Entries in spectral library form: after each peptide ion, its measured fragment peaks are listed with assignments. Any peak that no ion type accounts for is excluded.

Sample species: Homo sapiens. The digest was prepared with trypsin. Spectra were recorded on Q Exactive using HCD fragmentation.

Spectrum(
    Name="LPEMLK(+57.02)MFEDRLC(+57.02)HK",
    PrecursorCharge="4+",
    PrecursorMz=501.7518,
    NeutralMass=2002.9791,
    m_z=np.array([147.113,414.713,471.226,543.764,552.766,618.286,630.983,710.846,767.387,824.388,832.909,833.418,888.431,897.426,1104.519,1235.572]),
    RelativeIntensity=np.array([100,24,22,26,31,53,66,40,35,29,39,62,16,32,36,41]),
    ann=["y1","y6^2","b4","y8-H2O^2","y8^2","y9^2","y14^3","y10^2","y11^2","y12-NH3^2","y12^2","y12^2 M+1","y13-H2O^2","y13^2","y8","y9"]
)
How sure: probable

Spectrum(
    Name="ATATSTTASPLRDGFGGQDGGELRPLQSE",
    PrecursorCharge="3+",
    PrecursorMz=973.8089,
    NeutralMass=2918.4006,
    m_z=np.array([226.119,235.093,244.129,256.129,274.139,300.156,327.167,345.178,414.200,515.249,573.292,687.330,729.395,842.476,959.460,1028.549,1056.015,1064.527,1085.561,1099.531,1108.045,1134.559,1143.565,1174.065,1185.073,1185.577,1194.094,1200.589,1236.106,1244.612,1288.122,1329.642,1338.649,1374.167,1385.671,1442.682,1646.776]),
    RelativeIntensity=np.array([45,6,5,14,5,10,15,14,12,12,18,5,10,34,5,5,11,68,75,16,100,9,89,10,4,14,85,25,11,73,78,10,46,24,5,11,36]),
    ann=["b3-H2O","y2","b3","int(ASP)","int(TAT)","int(GEL)","b4-H2O","b4","b5-H2O","b6-H2O","y5","b8-H2O","y6","y7","y18^2","y9","y20-NH3^2","y20^2","y10","y21-NH3^2","y21^2","y22-H2O^2","y22^2","b24^2","y23-H2O^2","y23-NH3^2","y23^2","y11","y24-NH3^2","y24^2","y25^2","y26-H2O^2","y26^2","y27^2","y13","y14","y16"]
)
How sure: secure

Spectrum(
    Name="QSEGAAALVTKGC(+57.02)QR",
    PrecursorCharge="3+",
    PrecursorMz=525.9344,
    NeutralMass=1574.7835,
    m_z=np.array([175.119,185.128,187.071,198.088,199.072,200.102,213.160,230.149,256.166,271.140,375.188,385.134,424.726,481.265,516.786,519.932,520.227,552.304,597.263,616.332,648.323,710.346,749.372,848.442,961.518]),
    RelativeIntensity=np.array([5,6,20,4,15,6,5,7,8,5,16,7,15,15,20,15,56,19,36,20,35,21,100,38,18]),
    ann=["y1","int(AL)","int(EG)","b2-H2O","b2-NH3","int(GAA)","int(LV)","int(TK)","int(AAL)","int(GAAA)","y6^2","b4-NH3","y7^2","y8^2","y9^2","precursor-H2O^3","y4","y10^2","b7-H2O","y12^2","y5","b8-H2O","y6","y7","y8"]
)
How sure: secure

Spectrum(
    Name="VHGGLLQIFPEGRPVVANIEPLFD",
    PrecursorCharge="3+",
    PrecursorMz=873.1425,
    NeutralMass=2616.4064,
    m_z=np.array([183.149,211.144,237.134,281.113,351.177,358.214,436.266,464.263,491.250,577.347,705.403,818.487,850.488,850.990,886.010,943.032,965.562,999.561,1000.063,1055.573,1064.092,1162.620]),
    RelativeIntensity=np.array([93,95,65,94,16,36,14,37,96,41,61,83,9,18,16,72,44,14,26,9,100,68]),
    ann=["int(PL-CO)","int(PL)","b2","y2","b4","int(IFP)","a5","b5","y4","b6","b7","b8","b16^2","b16^2 M+1","b17^2","b18^2","b9","b19^2","b19^2 M+1","b20-NH3^2","b20^2","y21^2"]
)
How sure: secure